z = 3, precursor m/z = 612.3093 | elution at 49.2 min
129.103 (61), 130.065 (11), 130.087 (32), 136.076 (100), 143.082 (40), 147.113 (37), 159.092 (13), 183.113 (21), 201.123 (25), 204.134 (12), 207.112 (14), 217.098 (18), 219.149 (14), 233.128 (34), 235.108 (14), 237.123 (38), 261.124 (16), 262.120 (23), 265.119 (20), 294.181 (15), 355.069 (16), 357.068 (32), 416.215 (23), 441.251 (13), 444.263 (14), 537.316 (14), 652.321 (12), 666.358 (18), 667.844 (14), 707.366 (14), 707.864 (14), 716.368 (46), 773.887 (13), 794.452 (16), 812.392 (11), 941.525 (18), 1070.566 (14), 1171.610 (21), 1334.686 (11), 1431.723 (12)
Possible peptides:
- [+43.0058]-VFNPYTEFKEFSRK (99%)
Modifications: carbamylation on the N-terminus
Molecular formula: C86H123N21O24
Theoretical neutral mass: 1833.9050 Da
Share of listed intensity explained: 73%
Bonds covered: 10 of 13
Source protein: EF-hand domain-containing protein D2 (EFHD2, Q96C19)
Organism: Homo sapiens
Measured neutral mass: 1833.906 Da
Ions assigned:
129.103 (61) [y1-18], 130.065 (11) [?], 130.087 (32) [y1-17], 136.076 (100) [imm(Y)], 143.082 (40) [b1], 147.113 (37) [y1], 159.092 (13) [?], 183.113 (21) [?], 201.123 (25) [?], 204.134 (12) [?], 207.112 (14) [int. FS-28], 217.098 (18) [int. FS-18], 219.149 (14) [?], 233.128 (34) [int. PY-28], 235.108 (14) [int. FS], 237.123 (38) [int. YT-28], 261.124 (16) [int. PY], 262.120 (23) [int. FN], 265.119 (20) [int. YT], 294.181 (15) [?], 355.069 (16) [?], 357.068 (32) [?], 416.215 (23) [?], 441.251 (13) [?], 444.263 (14) [?], 537.316 (14) [y4], 652.321 (12) [?], 666.358 (18) [y5], 667.844 (14) [y10^2], 707.366 (14) [y11-18^2], 707.864 (14) [y11-18^2 13C], 716.368 (46) [y11^2], 773.887 (13) [?], 794.452 (16) [y6], 812.392 (11) [?], 941.525 (18) [y7], 1070.566 (14) [y8], 1171.610 (21) [y9], 1334.686 (11) [y10], 1431.723 (12) [y11]

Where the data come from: This sample is of Homo sapiens origin. Recorded for this sample: material: lung tissue; clinical group: lung squamous cell carcinoma tumor; method: label-free LC-MS/MS, Q Exactive, basic reversed-phase fractionation; fraction: bRPLC fraction 07. The digestion used trypsin. Peptide fragmentation: HCD.